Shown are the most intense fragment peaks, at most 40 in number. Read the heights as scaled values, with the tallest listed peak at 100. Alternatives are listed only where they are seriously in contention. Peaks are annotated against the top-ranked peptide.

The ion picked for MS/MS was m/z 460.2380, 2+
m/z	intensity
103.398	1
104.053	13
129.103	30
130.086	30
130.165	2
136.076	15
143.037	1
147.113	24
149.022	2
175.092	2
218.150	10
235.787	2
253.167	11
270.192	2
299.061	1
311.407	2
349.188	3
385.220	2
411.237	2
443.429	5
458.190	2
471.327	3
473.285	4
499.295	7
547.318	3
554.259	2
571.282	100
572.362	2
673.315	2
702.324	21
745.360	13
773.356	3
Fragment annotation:
m/z 147.113: y1 +K
m/z 218.150: y2 +A
m/z 349.188: y3 +M
m/z 270.192: b2 +IR
m/z 385.220: b3 +D
m/z 571.282: b5 +AD
m/z 702.324: b6 +M
m/z 773.356: b7 +A
m/z 129.103: y1-H2O
m/z 130.086: y1-NH3
m/z 253.167: b2-NH3
m/z 554.259: b5-NH3
m/z 104.053: M immonium
What it could be:
* IRDADMAK | confident
Modifications: none; Chemical formula: C37H66N12O13S; Calculated mass: 918.4593 Da; Matched intensity: 78%; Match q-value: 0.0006; Neutral mass: 918.461 Da; Order not shown by the fragments: I1-R2, A4-D5

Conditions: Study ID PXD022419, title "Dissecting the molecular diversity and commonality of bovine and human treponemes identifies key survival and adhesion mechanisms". Conditions of this sample: material: cell pellet. Protease: trypsin. For these measurements the instrument was Q Exactive.